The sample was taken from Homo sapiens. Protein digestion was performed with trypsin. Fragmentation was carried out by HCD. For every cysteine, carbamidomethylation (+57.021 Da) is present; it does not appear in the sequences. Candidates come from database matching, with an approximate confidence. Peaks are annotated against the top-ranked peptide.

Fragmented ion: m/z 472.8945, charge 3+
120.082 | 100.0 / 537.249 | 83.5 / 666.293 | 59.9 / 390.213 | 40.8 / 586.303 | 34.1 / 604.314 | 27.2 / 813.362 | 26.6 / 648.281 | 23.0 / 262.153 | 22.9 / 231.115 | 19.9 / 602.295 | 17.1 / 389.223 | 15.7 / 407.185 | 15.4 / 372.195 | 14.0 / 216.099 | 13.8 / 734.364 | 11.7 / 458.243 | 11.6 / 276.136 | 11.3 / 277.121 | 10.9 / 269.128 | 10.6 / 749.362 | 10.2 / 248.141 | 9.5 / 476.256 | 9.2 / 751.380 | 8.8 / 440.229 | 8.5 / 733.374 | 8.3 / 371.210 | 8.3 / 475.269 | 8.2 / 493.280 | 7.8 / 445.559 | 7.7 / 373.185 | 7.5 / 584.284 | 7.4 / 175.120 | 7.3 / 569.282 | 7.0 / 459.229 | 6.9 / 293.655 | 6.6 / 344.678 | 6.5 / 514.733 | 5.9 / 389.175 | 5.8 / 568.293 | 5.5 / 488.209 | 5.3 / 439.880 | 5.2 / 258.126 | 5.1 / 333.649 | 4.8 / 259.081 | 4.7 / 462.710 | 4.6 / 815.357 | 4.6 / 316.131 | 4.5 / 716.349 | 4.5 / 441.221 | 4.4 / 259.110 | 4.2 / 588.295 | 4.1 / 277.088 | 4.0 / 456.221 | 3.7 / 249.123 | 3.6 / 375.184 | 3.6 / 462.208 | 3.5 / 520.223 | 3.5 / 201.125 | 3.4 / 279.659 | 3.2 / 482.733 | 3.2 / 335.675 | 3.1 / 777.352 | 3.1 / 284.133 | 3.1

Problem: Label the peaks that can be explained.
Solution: 175.120 = y1 | 262.153 = y2 | 390.213 = y3 | 537.249 = y4 | 269.128 = y4^2 | 666.293 = y5 | 333.649 = y5^2 | 813.362 = y6 | 407.185 = y6^2 | 514.733 = y8^2 | 276.136 = b2 | 389.223 = b3 | 476.256 = b4 | 604.314 = b5 | 751.380 = b6 | 373.185 = y3-NH3 | 520.223 = y4-NH3 | 602.295 = y5-CH4SO | 648.281 = y5-H2O | 749.362 = y6-CH4SO | 375.184 = y6-CH4SO^2 | 462.208 = y7-H2O^2 | 482.733 = y8-CH4SO^2 | 258.126 = b2-H2O | 259.110 = b2-NH3 | 371.210 = b3-H2O | 372.195 = b3-NH3 | 458.243 = b4-H2O | 459.229 = b4-NH3 | 586.303 = b5-H2O | 733.374 = b6-H2O | 248.141 = a2 | 201.125 = int LS | 216.099 = int SQ | 249.123 = int FE-CO | 277.088 = int EM(+15.99) | 277.121 = int FE | 120.082 = imm. F

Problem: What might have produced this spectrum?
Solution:
- QFLSQFEM(+15.99)QSR (0.99)

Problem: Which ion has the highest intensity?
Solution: mz=120.082; ion=imm. F; description=the immonium ion of phenylalanine

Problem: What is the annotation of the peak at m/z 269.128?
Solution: mz=269.128; ion=y4^2; description=the last 4 residues (MQSR), charge 2+